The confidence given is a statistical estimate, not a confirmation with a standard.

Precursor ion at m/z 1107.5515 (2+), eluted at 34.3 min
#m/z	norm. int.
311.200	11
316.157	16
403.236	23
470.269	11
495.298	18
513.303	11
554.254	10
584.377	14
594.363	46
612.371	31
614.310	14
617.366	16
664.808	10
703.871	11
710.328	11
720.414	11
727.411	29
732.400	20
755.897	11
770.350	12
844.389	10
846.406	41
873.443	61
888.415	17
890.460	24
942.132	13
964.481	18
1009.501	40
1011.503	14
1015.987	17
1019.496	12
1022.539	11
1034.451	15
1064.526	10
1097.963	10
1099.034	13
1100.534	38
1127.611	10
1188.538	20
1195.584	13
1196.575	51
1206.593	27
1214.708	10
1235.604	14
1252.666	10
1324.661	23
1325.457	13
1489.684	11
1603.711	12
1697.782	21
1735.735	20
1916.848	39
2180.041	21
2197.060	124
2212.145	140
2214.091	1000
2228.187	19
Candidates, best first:
1. AILNTVDYEWYNDTLQQK, probability 99%
PTMs: none
Formula: C100H148N24O33
Calculated mass: 2213.0641 Da
Error: +11.0 ppm
Backbone bonds with an ion: 10 of 17
Observed mass: 2213.088 Da
Residues the ladder does not order: A1-L3, N4-T5, Y11-N12, T14-L15, Q16-K18
Peak labels:
403.236,y3
617.366,y5
732.400,y6
1009.501,y8
1195.584,y9
1916.848,y15
513.303,b5
612.371,b6
727.411,b7
890.460,b8
1019.496,b9
495.298,b5-H2O
594.363,b6-H2O
873.443,b8-NH3
1188.538,b10-NH3
584.377,a6
1099.034,precursor-NH3++
2214.091,precursor

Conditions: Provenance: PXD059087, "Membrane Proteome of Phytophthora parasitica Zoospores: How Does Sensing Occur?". Sample: Phytophthora nicotianae. Sample conditions: material: zoospore flagella membrane fraction; time: zoospore stage; medium: V8 liquid medium, then 2% water agar for 7 days, zoospores released in water; extract: membrane-enriched (Mem-PER), SDS-PAGE gel band in-gel tryptic digest. Proteins were subjected to digestion with trypsin. Instrument: timsTOF Pro.